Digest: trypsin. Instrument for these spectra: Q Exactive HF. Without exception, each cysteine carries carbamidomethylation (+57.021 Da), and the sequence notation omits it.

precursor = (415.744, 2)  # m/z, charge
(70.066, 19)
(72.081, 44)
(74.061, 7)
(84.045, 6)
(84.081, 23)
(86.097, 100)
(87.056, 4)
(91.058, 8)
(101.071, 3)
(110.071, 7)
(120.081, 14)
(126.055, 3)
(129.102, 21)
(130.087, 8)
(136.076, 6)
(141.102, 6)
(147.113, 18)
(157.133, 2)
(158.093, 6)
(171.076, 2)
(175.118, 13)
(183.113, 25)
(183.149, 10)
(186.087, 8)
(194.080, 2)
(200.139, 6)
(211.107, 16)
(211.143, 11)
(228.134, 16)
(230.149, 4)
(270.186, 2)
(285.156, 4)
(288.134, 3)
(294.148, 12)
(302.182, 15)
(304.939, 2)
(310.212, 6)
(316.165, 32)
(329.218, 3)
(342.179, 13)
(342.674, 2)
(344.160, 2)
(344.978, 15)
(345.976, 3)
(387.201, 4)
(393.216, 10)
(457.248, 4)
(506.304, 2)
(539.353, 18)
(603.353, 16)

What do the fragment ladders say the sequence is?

A neutral mass of 829.473 Da follows from the precursor at m/z 415.744 with charge 2+.

y series (read from the C-terminus; start 19.018, water plus a proton):
y1 147.113: +128.095 = K
y2 294.148: +147.035 = M(+15.99)
y3 393.216: +99.068 = V
y4 506.304: +113.088 = L/I
y5 603.353: +97.049 = P
Subtracting the last y ion from MH+: 227.13 = a gap, perhaps A + R, or L/I + N, or Q + V

So far the sequence reads <227.13>PLVM(ox)K, with masses in place of the unread parts. Leu and Ile weigh the same, so both are written L.

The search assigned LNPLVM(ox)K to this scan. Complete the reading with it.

Gap 227.13 -> LN (227.127)
The peptide's calculated mass is 829.473 Da.

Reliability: 0.99
Ions assigned: 70.066 [imm. P], 72.081 [imm. V], 84.081 [imm. K-NH3], 86.097 [imm. L/I], 87.056 [imm. N], 129.102 [y1-H2O+], 130.087 [y1-NH3+], 147.113 [y1+], 183.149 [int(PL-CO)], 200.139 [a2+], 211.107 [b2-NH3+], 211.143 [int(PL)], 228.134 [b2+], 230.149 [y2-CH4SO+], 294.148 [y2+], 302.182 [y5++], 310.212 [int(PLV)], 329.218 [y3-CH4SO+], 393.216 [y3+], 457.248 [int(PLVM(ox))], 506.304 [y4+], 539.353 [y5-CH4SO+], 603.353 [y5+]